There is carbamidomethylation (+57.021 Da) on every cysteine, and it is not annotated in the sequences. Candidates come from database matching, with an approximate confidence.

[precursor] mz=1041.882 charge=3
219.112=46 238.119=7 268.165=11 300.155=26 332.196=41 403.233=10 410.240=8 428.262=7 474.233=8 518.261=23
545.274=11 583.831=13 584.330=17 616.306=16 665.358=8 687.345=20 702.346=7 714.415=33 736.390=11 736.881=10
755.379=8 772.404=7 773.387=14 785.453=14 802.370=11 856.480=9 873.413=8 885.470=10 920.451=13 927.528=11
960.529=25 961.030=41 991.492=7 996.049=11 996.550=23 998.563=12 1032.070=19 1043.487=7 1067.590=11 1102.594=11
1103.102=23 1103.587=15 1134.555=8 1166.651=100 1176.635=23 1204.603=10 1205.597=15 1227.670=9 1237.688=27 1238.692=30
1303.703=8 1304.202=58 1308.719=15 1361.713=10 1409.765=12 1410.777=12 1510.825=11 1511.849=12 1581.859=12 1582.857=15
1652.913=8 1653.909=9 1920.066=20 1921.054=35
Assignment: AFLADPSAFAAAAPVAAATTAAPAAAAAPAKAEAK
How sure: near certain, 99%
Not ruled out: none in contention
Matched intensity: 72%
Precursor neutral mass: 3122.624 Da
Order not shown by the fragments: A1-F2, P6-S7, P14-A16, P23-A24, P29-K35
Marked peaks:
714.415 → y7
785.453 → y8 +A
856.480 → y9 +A
927.528 → y10 +A
998.563 → y11 +A
1166.651 → y13 +PA
583.831 → y13^2
1237.688 → y14 +A
1308.719 → y15 +A
1409.765 → y16 +T
1510.825 → y17 +T
1581.859 → y18 +A
1652.913 → y19 +A
1920.066 → y22 +PVA
960.529 → y22^2
996.049 → y23^2 +A
1102.594 → y26^2 +AAA
1303.703 → y30^2
219.112 → b2 +AF
332.196 → b3 +L
403.233 → b4 +A
518.261 → b5 +D
702.346 → b7 +PS
773.387 → b8 +A
920.451 → b9 +F
991.492 → b10 +A
1204.603 → b13 +AAA
755.379 → b8-18
268.165 → APV internal
300.155 → LAD internal
410.240 → PVAAA internal
474.233 → PSAFA internal
545.274 → PSAFAA internal
584.330 → y13^2 M+1
961.030 → y22^2 M+1
996.550 → y23^2 M+1
1103.102 → y26^2 M+1
1238.692 → y14 M+1
1410.777 → y16 M+1
1582.857 → y18 M+1
1653.909 → y19 M+1
1921.054 → y22 M+1

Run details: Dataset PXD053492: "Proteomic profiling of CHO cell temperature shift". Organism(s): Cricetulus griseus. Sample details: strain: CHO-K1 (monoclonal antibody producing); material: cells; medium: SFM-II; treatment: 37 °C (no shift). Proteolysis: trypsin. Instrument: Orbitrap Eclipse, HCD.